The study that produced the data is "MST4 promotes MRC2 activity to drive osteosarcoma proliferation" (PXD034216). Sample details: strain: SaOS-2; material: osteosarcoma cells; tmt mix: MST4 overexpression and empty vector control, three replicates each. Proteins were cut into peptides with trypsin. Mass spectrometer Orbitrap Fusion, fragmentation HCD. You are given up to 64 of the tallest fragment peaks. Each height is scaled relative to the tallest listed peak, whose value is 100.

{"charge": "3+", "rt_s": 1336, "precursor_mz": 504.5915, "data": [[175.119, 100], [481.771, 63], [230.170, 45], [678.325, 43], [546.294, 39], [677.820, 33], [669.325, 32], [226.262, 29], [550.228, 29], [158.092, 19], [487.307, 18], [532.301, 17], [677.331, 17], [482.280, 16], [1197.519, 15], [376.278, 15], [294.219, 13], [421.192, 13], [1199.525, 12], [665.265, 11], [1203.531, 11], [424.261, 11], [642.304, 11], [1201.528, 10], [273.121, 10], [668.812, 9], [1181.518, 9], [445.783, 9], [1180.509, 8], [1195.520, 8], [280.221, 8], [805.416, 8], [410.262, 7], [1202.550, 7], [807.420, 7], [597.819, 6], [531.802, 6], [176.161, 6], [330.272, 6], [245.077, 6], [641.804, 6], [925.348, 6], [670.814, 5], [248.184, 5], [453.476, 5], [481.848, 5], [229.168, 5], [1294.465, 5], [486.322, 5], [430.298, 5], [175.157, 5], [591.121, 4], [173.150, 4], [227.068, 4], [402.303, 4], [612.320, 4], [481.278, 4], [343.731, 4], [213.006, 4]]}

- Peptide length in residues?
  The peptide is 8 residues long.

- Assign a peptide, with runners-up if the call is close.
  [TMT6plex]-K[TMT6plex]MEDEMDR (0.99)

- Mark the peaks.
  158.09 [y1-17], 175.12 [y1], 227.07 [internal ED-18], 230.17 [tag ion], 245.08 [internal ED], 273.12 [y2-17], 294.22 [b1^2+], 421.19 [y3], 424.26 [b3^2+], 481.77 [b4^2+], 546.29 [b5^2+], 550.23 [y4], 665.27 [y5], 669.33 [b7^2+], 925.35 [y7]

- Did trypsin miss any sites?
  It contains 1, located after K1.

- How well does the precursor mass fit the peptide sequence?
  With a calculated m/z of 504.5915, the error comes to +0.1 ppm.

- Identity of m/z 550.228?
  The signal at m/z 550.228 is annotated y4: the last 4 residues (EMDR), charge 1+.